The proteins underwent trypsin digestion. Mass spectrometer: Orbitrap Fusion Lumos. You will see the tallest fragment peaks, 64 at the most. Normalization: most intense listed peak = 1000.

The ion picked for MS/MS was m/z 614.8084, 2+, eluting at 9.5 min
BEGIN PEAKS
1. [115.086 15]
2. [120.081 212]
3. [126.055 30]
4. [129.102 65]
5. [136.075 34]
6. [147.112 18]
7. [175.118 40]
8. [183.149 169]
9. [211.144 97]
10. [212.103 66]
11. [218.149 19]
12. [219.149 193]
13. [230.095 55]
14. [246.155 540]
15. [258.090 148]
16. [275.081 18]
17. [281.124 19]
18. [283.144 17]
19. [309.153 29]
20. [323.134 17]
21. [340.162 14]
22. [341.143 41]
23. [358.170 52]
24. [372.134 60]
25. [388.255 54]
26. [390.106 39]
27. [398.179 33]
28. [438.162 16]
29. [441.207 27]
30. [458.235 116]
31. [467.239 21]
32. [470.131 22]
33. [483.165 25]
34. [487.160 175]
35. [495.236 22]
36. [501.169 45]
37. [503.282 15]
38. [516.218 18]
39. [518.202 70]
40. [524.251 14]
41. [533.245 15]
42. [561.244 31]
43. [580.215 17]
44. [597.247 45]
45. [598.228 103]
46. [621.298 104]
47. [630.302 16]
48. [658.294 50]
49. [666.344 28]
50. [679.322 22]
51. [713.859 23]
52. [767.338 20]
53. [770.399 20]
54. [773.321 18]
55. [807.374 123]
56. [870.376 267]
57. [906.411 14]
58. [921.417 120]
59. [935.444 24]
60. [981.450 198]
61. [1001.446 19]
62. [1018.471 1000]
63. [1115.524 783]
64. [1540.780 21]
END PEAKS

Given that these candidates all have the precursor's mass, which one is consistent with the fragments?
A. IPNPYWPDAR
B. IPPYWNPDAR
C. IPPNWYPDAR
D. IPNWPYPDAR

Chosen: C (IPPNWYPDAR).

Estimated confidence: 0.99
Peak identities: 1018.471 [y8] | 1115.524 [y9] | 246.155 [y2] | 183.149 [a2] | 807.374 [y6] | 921.417 [y7] | 458.235 [y4] | 621.298 [y5] | 211.144 [b2] | 212.103 [internal-PN] | 658.294 [internal-PPNWY] | 175.118 [y1] | 136.075 [immonium Y] | 398.179 [internal-PNW] | 561.244 [internal-PNWY] | 309.153 [internal-PPN] | 441.207 [y4-NH3] | 495.236 [internal-PPNW] | 1001.446 [y8-NH3] | 773.321 [internal-PNWYPD]